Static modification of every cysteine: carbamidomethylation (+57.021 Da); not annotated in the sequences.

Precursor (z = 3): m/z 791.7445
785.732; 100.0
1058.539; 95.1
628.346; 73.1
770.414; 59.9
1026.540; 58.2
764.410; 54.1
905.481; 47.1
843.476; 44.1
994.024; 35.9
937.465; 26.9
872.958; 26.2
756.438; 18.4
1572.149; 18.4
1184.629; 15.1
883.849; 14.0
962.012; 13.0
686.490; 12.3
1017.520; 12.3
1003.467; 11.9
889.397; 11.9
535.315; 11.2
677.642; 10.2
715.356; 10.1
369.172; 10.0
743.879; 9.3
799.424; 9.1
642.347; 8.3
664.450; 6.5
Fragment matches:
mz,ion
628.346,y5
756.438,y6
843.476,y7
535.315,y9(2+)
799.424,y13(2+)
872.958,y14(2+)
937.465,y15(2+)
994.024,y16(2+)
1058.539,y17(2+)
905.481,y15-CH4SO(2+)
1026.540,y17-CH4SO(2+)
369.172,b3-H2O
770.414,p-CH4SO(3+)
785.732,p-H2O(3+)
Likeliest peptide: EKEIEM(+15.99)QREDLLSKPENIR (0.99)
Molecular formula: C99H169N29O36S
Explained intensity: 75%
Stretches of unproven order: E1-K2, Q7-D10, P15-R19

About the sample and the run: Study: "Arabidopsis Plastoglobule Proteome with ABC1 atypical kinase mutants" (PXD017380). The specimen is from Arabidopsis thaliana. Protease used: trypsin. Data were collected on Q Exactive.